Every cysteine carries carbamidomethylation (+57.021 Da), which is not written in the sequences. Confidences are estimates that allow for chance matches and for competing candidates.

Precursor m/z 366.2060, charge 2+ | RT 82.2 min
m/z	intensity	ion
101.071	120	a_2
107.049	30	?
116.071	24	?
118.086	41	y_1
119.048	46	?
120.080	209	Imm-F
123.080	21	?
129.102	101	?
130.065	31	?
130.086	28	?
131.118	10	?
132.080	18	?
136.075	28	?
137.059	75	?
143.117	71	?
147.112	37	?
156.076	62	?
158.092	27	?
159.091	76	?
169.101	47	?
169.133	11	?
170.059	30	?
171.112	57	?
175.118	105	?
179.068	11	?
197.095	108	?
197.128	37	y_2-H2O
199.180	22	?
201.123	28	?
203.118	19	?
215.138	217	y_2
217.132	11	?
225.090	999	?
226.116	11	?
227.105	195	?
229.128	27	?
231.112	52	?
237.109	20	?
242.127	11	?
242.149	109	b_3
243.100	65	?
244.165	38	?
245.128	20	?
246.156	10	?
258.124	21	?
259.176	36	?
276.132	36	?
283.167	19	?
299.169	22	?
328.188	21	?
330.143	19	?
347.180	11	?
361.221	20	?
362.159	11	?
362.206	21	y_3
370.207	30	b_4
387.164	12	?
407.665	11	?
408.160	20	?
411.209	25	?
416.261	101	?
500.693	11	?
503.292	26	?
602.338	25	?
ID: AGLQFPV
Match confidence: 0.50
Other contenders: another sequence or form, probability 0.50

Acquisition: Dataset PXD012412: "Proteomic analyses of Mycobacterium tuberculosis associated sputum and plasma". Species listed for the study: Mycobacterium tuberculosis and Homo sapiens. Proteins digested by filter-aided sample preparation (FASP) with trypsin; shotgun LC-MS/MS on an Ultimate 3000 nano-LC coupled to a Q Exactive mass spectrometer, data-dependent acquisition. Sample details: extract: FASP tryptic digest. The digesting enzyme was trypsin. Setup: Q Exactive, HCD.